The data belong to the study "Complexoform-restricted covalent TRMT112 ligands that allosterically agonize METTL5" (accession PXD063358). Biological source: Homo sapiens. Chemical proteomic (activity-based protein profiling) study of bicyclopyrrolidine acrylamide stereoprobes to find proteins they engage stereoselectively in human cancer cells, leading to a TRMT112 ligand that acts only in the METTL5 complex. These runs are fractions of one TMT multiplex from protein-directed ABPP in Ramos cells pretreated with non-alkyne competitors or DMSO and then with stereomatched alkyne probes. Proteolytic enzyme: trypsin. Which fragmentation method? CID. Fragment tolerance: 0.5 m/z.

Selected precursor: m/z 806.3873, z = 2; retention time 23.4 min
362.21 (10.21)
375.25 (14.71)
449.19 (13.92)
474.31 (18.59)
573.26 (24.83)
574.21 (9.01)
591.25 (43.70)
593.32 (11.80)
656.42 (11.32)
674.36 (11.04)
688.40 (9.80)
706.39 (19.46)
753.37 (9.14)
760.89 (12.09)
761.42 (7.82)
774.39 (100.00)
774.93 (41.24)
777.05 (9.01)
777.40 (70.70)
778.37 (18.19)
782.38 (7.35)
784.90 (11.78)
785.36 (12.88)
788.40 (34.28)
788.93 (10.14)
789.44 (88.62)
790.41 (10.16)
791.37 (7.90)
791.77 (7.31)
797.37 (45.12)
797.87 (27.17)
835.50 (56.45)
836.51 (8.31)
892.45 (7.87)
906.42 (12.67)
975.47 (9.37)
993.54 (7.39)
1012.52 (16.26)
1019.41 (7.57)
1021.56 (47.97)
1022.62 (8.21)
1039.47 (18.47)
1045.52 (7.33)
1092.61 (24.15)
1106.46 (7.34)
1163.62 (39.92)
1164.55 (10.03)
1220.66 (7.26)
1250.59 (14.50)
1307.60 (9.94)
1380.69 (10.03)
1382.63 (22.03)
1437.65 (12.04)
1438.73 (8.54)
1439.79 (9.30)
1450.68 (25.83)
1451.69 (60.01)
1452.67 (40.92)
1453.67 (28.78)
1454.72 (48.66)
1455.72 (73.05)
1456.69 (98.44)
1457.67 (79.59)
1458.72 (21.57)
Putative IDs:
#1 [TMTpro]-GSGSLEGEAAGC[Carbamidomethyl]GR, 0.99
Chemical formula: C57[13C]7H107N19[15N]2O25S; Backbone bonds with an ion: 12 of 13; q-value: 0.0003; Taxon: Homo sapiens; Residues whose order the peaks leave open: S2-G3
Fragment ions:
m/z 362.21: b1
m/z 375.25: y3-NH3
m/z 449.19: y4
m/z 573.26: y6-H2O
m/z 574.21: y6-H2O M+1
m/z 591.25: y6
m/z 593.32: b4
m/z 688.40: b5-H2O
m/z 706.39: b5
m/z 777.40: y8
m/z 778.37: y8 M+1
m/z 797.37: precursor-H2O++
m/z 835.50: b6
m/z 836.51: b6 M+1
m/z 892.45: b7
m/z 906.42: y9
m/z 993.54: a8
m/z 1019.41: y10
m/z 1021.56: b8
m/z 1022.62: b8 M+1
m/z 1092.61: b9
m/z 1106.46: y11
m/z 1163.62: y12 or b10
m/z 1220.66: b11
m/z 1250.59: y13
m/z 1380.69: b12
m/z 1437.65: b13
m/z 1438.73: b13 M+1